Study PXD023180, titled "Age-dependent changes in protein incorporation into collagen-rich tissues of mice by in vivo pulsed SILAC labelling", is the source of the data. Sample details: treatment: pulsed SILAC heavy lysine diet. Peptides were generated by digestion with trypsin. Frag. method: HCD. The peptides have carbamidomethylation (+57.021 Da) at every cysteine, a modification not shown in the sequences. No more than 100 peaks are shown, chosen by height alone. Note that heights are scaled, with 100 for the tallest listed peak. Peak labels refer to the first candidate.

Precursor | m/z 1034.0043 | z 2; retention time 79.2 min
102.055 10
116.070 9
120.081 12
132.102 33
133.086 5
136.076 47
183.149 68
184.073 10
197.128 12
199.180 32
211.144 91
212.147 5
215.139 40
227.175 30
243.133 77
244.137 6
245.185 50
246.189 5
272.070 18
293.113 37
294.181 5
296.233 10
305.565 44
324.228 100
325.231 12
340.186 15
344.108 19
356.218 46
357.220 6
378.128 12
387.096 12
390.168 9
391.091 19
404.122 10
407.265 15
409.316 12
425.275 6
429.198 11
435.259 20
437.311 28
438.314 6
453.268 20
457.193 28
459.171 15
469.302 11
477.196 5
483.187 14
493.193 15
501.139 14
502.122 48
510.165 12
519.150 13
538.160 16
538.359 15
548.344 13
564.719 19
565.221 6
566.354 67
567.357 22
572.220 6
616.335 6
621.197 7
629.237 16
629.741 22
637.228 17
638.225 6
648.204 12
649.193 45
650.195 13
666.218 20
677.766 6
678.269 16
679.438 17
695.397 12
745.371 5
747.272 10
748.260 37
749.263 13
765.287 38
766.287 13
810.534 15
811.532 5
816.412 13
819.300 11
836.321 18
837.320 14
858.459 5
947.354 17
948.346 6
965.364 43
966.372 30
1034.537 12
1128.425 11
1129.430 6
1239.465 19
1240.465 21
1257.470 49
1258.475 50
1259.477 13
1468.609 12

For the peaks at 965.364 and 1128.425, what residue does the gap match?
The peaks are 163.061 apart, matching tyrosine (Y) with residue mass 163.063.

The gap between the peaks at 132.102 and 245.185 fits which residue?
The residue matching the gap of 113.083 is leucine or isoleucine (L/I), residue mass 113.084.

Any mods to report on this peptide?
None.

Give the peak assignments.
[(102.055, "imm. E"), (120.081, "imm. F"), (132.102, "y1"), (136.076, "imm. Y"), (227.175, "y2-H2O"), (245.185, "y2"), (246.189, "y2 isotope"), (272.070, "b2-NH3"), (324.228, "internal PLL"), (325.231, "internal PLL isotope"), (340.186, "internal EPL"), (356.218, "y3-H2O"), (357.220, "y3-H2O isotope"), (378.128, "internal DDF"), (387.096, "b3-NH3"), (390.168, "internal YEP"), (391.091, "internal CDD"), (404.122, "b3"), (437.311, "internal PLLL"), (438.314, "internal PLLL isotope"), (453.268, "internal EPLL"), (469.302, "y4-H2O"), (477.196, "internal DDFV"), (493.193, "internal AEYE"), (501.139, "b4-H2O"), (502.122, "b4-NH3"), (519.150, "b4"), (538.160, "internal CDDF"), (566.354, "internal PLLLE"), (567.357, "internal PLLLE isotope"), (638.225, "a5"), (648.204, "b5-H2O"), (649.193, "b5-NH3"), (650.195, "b5-NH3 isotope"), (666.218, "b5"), (679.438, "internal PLLLEI"), (747.272, "b6-H2O"), (748.260, "b6-NH3"), (749.263, "b6-NH3 isotope"), (765.287, "b6"), (766.287, "b6 isotope"), (810.534, "y7"), (811.532, "y7 isotope"), (819.300, "b7-NH3"), (836.321, "b7"), (837.320, "b7 isotope"), (947.354, "b8-H2O"), (948.346, "b8-NH3"), (965.364, "b8"), (966.372, "b8 isotope"), (1128.425, "b9"), (1129.430, "b9 isotope"), (1239.465, "b10-H2O"), (1240.465, "b10-H2O isotope"), (1257.470, "b10"), (1258.475, "b10 isotope"), (1259.477, "b10 2nd isotope")]

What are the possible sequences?
1. QCDDFVAEYEPLLLEIL (confident)

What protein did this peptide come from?
Prosaposin (Psap, Q61207), residues 483 to 499.

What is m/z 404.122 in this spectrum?
The signal at m/z 404.122 corresponds to b3, namely the first 3 residues (QCD), charge 1+.

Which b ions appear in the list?
b3, b4, b5, b6, b7, b8, b9 and b10.